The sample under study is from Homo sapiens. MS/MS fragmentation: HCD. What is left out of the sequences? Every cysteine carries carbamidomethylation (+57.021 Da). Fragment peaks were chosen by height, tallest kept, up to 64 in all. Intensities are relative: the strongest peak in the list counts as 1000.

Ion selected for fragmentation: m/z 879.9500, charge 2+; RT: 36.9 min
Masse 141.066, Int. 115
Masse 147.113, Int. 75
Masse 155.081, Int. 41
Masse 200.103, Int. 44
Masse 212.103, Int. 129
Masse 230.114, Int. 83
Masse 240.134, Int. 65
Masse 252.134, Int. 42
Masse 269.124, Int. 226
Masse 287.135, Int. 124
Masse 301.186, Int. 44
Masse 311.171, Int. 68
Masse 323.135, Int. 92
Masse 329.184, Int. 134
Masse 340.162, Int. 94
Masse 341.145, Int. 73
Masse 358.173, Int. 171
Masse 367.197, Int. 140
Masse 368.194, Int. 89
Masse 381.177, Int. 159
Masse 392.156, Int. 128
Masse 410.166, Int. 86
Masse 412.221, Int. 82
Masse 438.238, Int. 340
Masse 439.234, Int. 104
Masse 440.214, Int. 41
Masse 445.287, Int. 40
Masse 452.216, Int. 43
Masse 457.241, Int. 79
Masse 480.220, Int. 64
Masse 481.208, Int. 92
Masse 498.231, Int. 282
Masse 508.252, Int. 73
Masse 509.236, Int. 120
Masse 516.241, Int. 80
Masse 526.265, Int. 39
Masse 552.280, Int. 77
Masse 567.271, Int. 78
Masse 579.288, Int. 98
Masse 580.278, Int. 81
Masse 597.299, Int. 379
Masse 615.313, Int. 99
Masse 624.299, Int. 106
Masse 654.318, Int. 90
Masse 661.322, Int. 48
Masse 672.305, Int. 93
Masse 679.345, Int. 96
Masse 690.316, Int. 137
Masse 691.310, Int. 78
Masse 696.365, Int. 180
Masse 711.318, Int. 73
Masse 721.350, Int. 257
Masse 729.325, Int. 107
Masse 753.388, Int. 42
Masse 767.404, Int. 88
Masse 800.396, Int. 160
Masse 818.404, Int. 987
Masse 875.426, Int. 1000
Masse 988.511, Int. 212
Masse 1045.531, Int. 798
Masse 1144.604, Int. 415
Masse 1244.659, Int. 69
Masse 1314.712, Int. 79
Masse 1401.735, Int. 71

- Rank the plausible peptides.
  GTQASAVVGLGPPGEAGYK
Certainty: 90%

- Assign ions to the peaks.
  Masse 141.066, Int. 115 b2-H2O
Masse 147.113, Int. 75 y1
Masse 155.081, Int. 41 GP internal
Masse 200.103, Int. 44 QA internal
Masse 212.103, Int. 129 TQ-H2O internal
Masse 230.114, Int. 83 TQ internal
Masse 240.134, Int. 65 ?
Masse 252.134, Int. 42 GPP internal
Masse 269.124, Int. 226 b3-H2O
Masse 287.135, Int. 124 b3
Masse 301.186, Int. 44 ?
Masse 311.171, Int. 68 ?
Masse 323.135, Int. 92 ?
Masse 329.184, Int. 134 ASAV internal
Masse 340.162, Int. 94 b4-H2O
Masse 341.145, Int. 73 b4-NH3
Masse 358.173, Int. 171 b4
Masse 367.197, Int. 140 y3
Masse 368.194, Int. 89 ?
Masse 381.177, Int. 159 PPGE internal
Masse 392.156, Int. 128 ?
Masse 410.166, Int. 86 ?
Masse 412.221, Int. 82 ?
Masse 438.238, Int. 340 y4
Masse 439.234, Int. 104 ?
Masse 440.214, Int. 41 ?
Masse 445.287, Int. 40 ?
Masse 452.216, Int. 43 PPGEA internal
Masse 457.241, Int. 79 ?
Masse 480.220, Int. 64 ?
Masse 481.208, Int. 92 ?
Masse 498.231, Int. 282 b6-H2O
Masse 508.252, Int. 73 ?
Masse 509.236, Int. 120 PPGEAG internal
Masse 516.241, Int. 80 b6
Masse 526.265, Int. 39 ?
Masse 552.280, Int. 77 ?
Masse 567.271, Int. 78 y5
Masse 579.288, Int. 98 ?
Masse 580.278, Int. 81 ?
Masse 597.299, Int. 379 b7-H2O
Masse 615.313, Int. 99 b7
Masse 624.299, Int. 106 y6
Masse 654.318, Int. 90 ?
Masse 661.322, Int. 48 ?
Masse 672.305, Int. 93 ?
Masse 679.345, Int. 96 ?
Masse 690.316, Int. 137 ?
Masse 691.310, Int. 78 ?
Masse 696.365, Int. 180 b8-H2O
Masse 711.318, Int. 73 ?
Masse 721.350, Int. 257 y7
Masse 729.325, Int. 107 ?
Masse 753.388, Int. 42 b9-H2O
Masse 767.404, Int. 88 ?
Masse 800.396, Int. 160 y8-H2O
Masse 818.404, Int. 987 y8
Masse 875.426, Int. 1000 y9
Masse 988.511, Int. 212 y10
Masse 1045.531, Int. 798 y11
Masse 1144.604, Int. 415 y12
Masse 1244.659, Int. 69 ?
Masse 1314.712, Int. 79 y14
Masse 1401.735, Int. 71 y15

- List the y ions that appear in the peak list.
  y1, y3, y4, y5, y6, y7, y8, y9, y10, y11, y12, y14 and y15.